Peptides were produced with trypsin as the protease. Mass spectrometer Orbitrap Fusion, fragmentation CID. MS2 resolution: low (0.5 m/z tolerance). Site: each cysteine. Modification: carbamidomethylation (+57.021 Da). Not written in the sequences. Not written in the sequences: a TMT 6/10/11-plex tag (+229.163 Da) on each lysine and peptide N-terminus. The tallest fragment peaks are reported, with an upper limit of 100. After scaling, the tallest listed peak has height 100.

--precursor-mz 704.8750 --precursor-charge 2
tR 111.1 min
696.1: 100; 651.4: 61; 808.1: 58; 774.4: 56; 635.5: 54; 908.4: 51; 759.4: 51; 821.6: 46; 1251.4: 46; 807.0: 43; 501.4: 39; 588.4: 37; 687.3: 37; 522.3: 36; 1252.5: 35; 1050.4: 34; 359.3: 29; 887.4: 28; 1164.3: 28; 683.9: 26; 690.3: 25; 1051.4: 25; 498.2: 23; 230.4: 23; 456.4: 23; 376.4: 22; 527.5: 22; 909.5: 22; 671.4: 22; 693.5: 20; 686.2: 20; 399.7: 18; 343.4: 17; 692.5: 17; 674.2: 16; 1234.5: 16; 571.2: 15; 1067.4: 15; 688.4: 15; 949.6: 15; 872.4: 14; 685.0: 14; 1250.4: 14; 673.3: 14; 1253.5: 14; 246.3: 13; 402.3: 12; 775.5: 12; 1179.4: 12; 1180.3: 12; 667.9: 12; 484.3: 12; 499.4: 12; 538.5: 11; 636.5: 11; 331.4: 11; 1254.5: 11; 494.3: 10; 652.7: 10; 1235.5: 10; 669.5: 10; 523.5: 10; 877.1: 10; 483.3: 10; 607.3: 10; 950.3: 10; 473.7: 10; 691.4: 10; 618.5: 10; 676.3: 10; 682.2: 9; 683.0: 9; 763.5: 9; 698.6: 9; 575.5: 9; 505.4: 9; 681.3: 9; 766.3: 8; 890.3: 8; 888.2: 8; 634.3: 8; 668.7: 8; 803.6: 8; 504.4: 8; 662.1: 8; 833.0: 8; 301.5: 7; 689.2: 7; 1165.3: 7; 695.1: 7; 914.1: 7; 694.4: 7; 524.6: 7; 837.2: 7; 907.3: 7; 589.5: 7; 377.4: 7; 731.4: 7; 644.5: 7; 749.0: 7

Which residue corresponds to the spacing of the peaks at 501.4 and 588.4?
A difference of 87.0 is observed; it matches serine (S), residue mass 87.0.

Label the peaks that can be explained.
- y2, 246.3
- y5, 501.4
- y6, 588.4
- y7, 774.4
- y9, 1050.4
- b1, 359.3
- b2, 522.3
- b3, 635.5
- b4, 821.6
- b5, 908.4
- y5-17, 484.3
- b2-18, 504.4
- b4-18, 803.6
- a1, 331.4
- a2, 494.3
- precursor-18(2+), 696.1
- b2 isotope, 523.5
- y6 isotope, 589.5
- b3 isotope, 636.5
- y7 isotope, 775.5
- b5 isotope, 909.5
- y9 isotope, 1051.4

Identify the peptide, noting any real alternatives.
EYLWSPSAAR
Probability: 0.99
Other possibilities: none close

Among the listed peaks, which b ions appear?
b1, b2, b3, b4 and b5.

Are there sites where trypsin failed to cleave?
No missed cleavages.

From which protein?
Neuropilin-2 (Nrp2, O35375), residues 457 to 466.

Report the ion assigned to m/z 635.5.
m/z 635.5 is due to b3, that is, the first 3 residues (EYL), charge 1+.